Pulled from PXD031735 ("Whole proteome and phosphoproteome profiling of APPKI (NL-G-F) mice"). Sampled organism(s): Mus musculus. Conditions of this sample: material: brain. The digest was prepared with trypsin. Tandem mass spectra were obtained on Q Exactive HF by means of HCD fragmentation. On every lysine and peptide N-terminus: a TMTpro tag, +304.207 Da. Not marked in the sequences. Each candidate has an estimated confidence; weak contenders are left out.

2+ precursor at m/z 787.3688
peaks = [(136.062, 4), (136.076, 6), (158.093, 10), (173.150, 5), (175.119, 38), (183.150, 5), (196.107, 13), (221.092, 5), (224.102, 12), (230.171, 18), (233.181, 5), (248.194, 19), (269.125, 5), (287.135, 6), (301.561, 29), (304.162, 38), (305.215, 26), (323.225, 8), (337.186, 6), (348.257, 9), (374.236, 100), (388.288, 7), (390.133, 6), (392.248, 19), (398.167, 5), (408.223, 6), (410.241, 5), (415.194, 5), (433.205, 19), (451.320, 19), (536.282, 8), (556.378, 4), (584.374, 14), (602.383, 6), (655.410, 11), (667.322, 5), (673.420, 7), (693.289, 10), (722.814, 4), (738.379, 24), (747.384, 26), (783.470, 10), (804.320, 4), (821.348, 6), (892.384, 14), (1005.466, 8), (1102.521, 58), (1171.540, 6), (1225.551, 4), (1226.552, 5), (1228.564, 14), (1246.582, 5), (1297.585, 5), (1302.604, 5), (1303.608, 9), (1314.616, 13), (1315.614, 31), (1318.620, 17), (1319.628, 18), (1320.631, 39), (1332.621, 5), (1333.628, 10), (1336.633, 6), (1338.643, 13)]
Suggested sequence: S(ph)PLAQMEEER
Assignment confidence: 99%
Mods: phosphorylation on S1 | Molecular formula: C56[13C]7H106N15[15N]2O25PS | Calculated monoisotopic mass: 1572.7180 Da | Mass error: +3.2 ppm | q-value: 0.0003 | Organism: Mus musculus | Neutral mass: 1572.723 Da | Stretches of unproven order: M6-E7
Interpreted peaks: 158.093 -> y1-NH3+ | 175.119 -> y1+ | 287.135 -> y2-NH3+ | 304.162 -> y2+ | 305.215 -> intact tag | 390.133 -> int MEE | 410.241 -> int PLAQ | 415.194 -> y3-H2O+ | 433.205 -> y3+ | 584.374 -> b3-H3PO4+ | 655.410 -> b4-H3PO4+ | 693.289 -> y5+ | 738.379 -> precursor-H3PO4++ | 783.470 -> b5-H3PO4+ | 804.320 -> y6-NH3+ | 821.348 -> y6+ | 892.384 -> y7+ | 1005.466 -> y8+ | 1102.521 -> y9+